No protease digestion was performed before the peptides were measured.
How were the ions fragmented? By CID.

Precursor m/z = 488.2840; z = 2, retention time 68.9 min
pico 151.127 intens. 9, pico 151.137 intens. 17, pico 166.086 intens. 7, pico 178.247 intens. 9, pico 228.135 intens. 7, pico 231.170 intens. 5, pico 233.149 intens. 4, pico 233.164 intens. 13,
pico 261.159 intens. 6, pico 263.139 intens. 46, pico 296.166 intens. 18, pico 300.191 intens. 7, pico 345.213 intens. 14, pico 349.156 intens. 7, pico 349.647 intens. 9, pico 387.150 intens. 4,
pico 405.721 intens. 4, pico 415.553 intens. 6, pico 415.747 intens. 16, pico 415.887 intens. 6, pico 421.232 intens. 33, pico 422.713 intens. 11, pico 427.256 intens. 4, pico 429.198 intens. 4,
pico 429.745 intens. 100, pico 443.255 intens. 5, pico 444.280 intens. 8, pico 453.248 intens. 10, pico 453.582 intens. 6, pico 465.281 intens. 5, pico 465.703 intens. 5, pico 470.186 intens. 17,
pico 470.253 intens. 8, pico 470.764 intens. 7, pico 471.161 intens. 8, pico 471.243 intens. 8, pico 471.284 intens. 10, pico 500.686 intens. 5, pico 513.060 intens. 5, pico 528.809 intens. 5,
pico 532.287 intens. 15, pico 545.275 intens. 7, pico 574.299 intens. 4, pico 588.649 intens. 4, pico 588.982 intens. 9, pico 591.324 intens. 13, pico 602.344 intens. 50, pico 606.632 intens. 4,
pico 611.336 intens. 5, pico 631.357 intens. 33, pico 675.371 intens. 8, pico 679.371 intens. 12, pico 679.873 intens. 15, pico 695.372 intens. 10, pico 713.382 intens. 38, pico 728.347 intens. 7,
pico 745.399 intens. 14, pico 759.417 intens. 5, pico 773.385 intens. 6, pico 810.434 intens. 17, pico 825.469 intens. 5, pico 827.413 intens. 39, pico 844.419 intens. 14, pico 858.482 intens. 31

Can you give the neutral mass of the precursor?
With 1.00728 as the proton mass, (m/z − 1.00728) × 2 = 974.553 Da.

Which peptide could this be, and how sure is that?
DRFLVNLV
P(correct): 95%

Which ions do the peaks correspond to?
m/z 231.170: y2
m/z 345.213: y3
m/z 421.232: b7-NH3^2
m/z 427.256: y4-NH3
m/z 429.745: b7^2
m/z 444.280: y4
m/z 532.287: b4
m/z 631.357: b5
m/z 745.399: b6
m/z 858.482: b7

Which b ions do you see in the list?
b4, b5, b6 and b7.

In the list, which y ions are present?
y2, y3 and y4.